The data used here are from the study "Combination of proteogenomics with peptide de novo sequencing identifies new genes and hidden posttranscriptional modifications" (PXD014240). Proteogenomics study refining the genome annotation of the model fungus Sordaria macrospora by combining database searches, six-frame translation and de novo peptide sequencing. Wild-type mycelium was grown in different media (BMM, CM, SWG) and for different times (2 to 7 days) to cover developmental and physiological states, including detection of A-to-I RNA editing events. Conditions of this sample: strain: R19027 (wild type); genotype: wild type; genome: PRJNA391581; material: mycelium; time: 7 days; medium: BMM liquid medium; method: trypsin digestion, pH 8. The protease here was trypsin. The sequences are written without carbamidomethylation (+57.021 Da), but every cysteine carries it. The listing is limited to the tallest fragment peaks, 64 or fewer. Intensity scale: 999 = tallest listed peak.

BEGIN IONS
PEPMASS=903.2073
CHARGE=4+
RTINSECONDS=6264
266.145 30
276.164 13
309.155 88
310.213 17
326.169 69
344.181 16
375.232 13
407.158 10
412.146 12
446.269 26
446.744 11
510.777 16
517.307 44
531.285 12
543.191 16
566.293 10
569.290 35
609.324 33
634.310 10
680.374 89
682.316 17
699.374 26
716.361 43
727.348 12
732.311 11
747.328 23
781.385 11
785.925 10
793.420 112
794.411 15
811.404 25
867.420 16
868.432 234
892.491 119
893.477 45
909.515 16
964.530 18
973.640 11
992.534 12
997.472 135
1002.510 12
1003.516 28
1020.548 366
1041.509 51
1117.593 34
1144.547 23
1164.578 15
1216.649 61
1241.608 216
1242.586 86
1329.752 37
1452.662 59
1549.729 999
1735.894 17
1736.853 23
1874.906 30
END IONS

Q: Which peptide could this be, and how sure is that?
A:
1. SLIHDLNVQPVLGSDFPVEPPNPFEGMYAAVTR, probability 99%

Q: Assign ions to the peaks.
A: y2 at 276.16, int. PPN at 309.16, int. PVL at 310.21, int. PVE at 326.17, y3 at 375.23, y4 at 446.27, b8 2+ at 446.74, b9 2+ at 510.78, y5 at 517.31, b5 at 566.29, int. PVLGSD at 569.29, y6 at 680.37, int. PPNPFE at 682.32, b15-H2O 2+ at 785.93, b7 at 793.42, y7 at 811.40, y8 at 868.43, b8 at 892.49, y9 at 997.47, b9-NH3 at 1003.52, b9 at 1020.55, b10 at 1117.59, y10 at 1144.55, b11 at 1216.65, y11 at 1241.61, b12 at 1329.75, y14 at 1549.73, b16 at 1735.89, y17 at 1874.91